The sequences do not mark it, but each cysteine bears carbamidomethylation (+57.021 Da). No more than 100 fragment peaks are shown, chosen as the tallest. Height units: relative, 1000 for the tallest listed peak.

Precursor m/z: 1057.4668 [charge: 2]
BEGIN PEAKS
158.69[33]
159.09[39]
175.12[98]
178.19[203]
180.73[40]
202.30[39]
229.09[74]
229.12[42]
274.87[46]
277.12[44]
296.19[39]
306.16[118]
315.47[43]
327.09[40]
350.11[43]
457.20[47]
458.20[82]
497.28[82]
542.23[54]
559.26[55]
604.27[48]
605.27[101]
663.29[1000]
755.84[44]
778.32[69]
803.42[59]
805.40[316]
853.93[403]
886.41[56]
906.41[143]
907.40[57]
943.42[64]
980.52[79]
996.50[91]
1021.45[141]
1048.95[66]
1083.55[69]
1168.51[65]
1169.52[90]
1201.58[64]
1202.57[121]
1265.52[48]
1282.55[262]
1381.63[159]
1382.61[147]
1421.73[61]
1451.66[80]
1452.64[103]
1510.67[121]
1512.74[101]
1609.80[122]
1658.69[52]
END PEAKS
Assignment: LDNNFEVNFDKDPMEMR, confident
Modifications: none | Molecular formula: C90H136N24O31S2 | Measured neutral mass: 2112.919 Da | Residues whose order the peaks leave open: L1-D2, P13-E15
Peak identities: y1 = 175.12, internal-NN = 229.09, b2 = 229.12, internal-FE = 277.12, y2 = 306.16, b4 = 457.20, b5 = 604.27, y5 = 663.29, y12++ = 755.84, y6 = 778.32, y14++ = 886.41, y7 = 906.41, y15++ = 943.42, y8 = 1021.45, p-NH3++ = 1048.95, y9 = 1168.51, y9 M+1 = 1169.52, y10-NH3 = 1265.52, y10 = 1282.55, y11 = 1381.63, b12 = 1451.66, y12 = 1510.67

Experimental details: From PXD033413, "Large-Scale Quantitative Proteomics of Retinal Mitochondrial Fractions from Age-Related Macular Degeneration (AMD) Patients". Sampled organism(s): Homo sapiens. Conditions of this sample: material: retinal pigment epithelium, organelle-enriched fraction; clinical group: early AMD (Minnesota Grading System stage 2). Proteins were subjected to digestion with trypsin. MS used: Orbitrap Fusion Lumos.